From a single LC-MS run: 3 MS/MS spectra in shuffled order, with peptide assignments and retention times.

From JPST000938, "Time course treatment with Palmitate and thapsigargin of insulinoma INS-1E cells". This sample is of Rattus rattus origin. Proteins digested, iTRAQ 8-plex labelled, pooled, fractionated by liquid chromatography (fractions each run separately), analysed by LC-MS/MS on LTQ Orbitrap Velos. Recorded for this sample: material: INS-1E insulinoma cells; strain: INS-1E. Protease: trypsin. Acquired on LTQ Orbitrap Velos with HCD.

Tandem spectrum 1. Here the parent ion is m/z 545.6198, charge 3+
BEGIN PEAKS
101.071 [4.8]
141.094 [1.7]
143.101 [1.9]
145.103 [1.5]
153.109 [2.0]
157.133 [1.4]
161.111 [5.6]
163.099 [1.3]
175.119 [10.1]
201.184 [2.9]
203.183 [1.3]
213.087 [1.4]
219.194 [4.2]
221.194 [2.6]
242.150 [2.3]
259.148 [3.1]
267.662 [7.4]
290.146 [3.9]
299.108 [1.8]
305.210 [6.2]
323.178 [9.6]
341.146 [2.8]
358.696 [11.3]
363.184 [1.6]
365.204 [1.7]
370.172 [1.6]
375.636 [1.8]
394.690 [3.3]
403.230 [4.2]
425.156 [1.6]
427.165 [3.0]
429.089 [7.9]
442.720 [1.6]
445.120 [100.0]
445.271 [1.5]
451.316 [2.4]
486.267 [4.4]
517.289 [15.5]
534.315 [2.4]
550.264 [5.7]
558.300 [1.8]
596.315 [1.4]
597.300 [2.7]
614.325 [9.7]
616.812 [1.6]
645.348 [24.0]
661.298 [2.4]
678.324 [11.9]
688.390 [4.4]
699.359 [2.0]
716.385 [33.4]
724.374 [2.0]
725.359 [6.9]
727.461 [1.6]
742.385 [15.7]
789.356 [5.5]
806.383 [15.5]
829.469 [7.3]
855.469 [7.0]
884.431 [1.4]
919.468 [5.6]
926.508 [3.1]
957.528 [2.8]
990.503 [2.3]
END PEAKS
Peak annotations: b4 (716.385) | b3 (645.348) | y6-CH4SO (742.385) | b2 (517.289) | y6 (806.383) | y5 (678.324) | y1 (175.119) | y5-CH4SO (614.325) | b5 (829.469) | y7-CH4SO (855.469) | whole tag (305.210) | y4 (550.264) | y7 (919.468) | y6-NH3 (789.356) | immonium Q (101.071) | a4 (688.390) | y4-CH4SO (486.267) | y3 (403.230) | y2 (290.146) | y6-H2O(2+) (394.690) | y8-CH4SO (926.508) | b6 (957.528) | y5-NH3 (661.298) | y8 (990.503) | b4-NH3 (699.359)
Peptide matches:
- [iTRAQ8plex]-PDQALQQM[Oxidation]LDR	99%
RT: 41.5 min

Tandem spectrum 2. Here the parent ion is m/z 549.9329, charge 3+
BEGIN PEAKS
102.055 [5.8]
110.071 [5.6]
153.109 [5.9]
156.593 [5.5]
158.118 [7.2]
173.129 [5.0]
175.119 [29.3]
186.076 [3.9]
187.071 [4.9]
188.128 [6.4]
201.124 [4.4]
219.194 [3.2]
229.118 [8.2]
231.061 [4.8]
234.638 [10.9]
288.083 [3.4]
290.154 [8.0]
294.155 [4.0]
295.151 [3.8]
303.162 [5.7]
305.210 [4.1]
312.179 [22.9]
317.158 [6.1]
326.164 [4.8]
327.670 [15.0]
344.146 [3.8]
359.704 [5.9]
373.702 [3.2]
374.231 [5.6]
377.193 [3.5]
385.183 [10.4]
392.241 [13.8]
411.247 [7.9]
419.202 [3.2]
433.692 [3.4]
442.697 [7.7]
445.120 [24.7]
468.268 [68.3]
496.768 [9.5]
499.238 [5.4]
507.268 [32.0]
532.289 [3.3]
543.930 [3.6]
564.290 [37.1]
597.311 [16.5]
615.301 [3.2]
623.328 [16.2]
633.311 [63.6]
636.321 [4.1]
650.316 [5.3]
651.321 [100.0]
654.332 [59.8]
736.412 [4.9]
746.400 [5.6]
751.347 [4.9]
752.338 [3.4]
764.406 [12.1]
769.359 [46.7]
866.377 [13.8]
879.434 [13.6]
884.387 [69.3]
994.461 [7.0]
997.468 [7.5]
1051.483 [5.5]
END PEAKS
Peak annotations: b4 (651.321) | y8 (884.387) | y4 (468.268) | b4-H2O (633.311) | y6 (654.332) | y7 (769.359) | b3 (564.290) | b2 (507.268) | y1 (175.119) | y2 (312.179) | y5 (597.311) | a4 (623.328) | y6(2+) (327.670) | b1 (392.241) | y8-H2O (866.377) | b6 (879.434) | b5 (764.406) | y4(2+) (234.638) | y7(2+) (385.183) | int(LD) (229.118) | y5-H2O(2+) (290.154) | y3 (411.247) | y8(2+) (442.697) | y9 (997.468) | b7 (994.461) | immonium E (102.055) | immonium H (110.071) | b5-H2O (746.400) | b8 (1051.483) | y2(2+) (156.593) | y9(2+) (499.238) | int(SL-CO) (173.129) | int(GE) (187.071) | a5 (736.412) | y7-H2O (751.347) | int(DD) (231.061) | int(SL) (201.124) | y6-H2O (636.321) | whole tag (305.210) | int(GVH) (294.155) | int(LDD) (344.146) | y2-NH3 (295.151) | precursor-H2O(3+) (543.930) | y7-NH3 (752.338) | y8-H2O(2+) (433.692) | int(DDG) (288.083)
Peptide matches:
- [iTRAQ8plex]-SDGSLDDGEGVHR	99%
RT: 13.5 min

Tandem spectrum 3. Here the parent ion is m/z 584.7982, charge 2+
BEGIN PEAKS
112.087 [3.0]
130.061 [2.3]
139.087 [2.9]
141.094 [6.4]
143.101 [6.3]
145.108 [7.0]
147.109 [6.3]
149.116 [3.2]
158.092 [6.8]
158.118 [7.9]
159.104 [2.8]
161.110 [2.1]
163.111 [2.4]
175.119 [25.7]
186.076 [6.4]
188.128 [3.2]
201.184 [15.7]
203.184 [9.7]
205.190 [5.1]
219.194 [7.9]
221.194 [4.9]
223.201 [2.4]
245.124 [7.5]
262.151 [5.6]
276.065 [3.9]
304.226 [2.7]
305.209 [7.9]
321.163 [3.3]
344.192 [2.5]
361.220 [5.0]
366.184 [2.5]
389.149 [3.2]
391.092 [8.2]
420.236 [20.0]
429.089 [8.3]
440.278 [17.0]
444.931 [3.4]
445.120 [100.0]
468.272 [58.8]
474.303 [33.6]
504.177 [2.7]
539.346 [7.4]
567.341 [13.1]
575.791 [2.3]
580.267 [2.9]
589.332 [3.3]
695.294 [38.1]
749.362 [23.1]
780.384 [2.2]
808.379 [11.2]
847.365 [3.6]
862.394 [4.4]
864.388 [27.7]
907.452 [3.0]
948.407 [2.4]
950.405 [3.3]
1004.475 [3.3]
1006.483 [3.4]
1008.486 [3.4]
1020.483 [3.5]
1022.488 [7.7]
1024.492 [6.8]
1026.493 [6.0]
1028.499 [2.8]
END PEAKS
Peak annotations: b3 (695.294) | y4 (474.303) | y1 (175.119) | y6 (749.362) | b1 (420.236) | b4 (808.379) | whole tag (305.209) | y2-NH3 (245.124) | y1-NH3 (158.092) | y2 (262.151) | y3 (361.220) | y5 (589.332) | int(C[Carbamidomethyl]DI) (389.149) | immonium R-NH3 (112.087) | b5 (907.452) | b2 (580.267) | y6-H2O(2+) (366.184) | y3-NH3 (344.192) | precursor-H2O(2+) (575.791) | a4 (780.384)
Peptide matches:
- [iTRAQ8plex]-DC[Carbamidomethyl]DIVSR	99%
RT: 17.1 min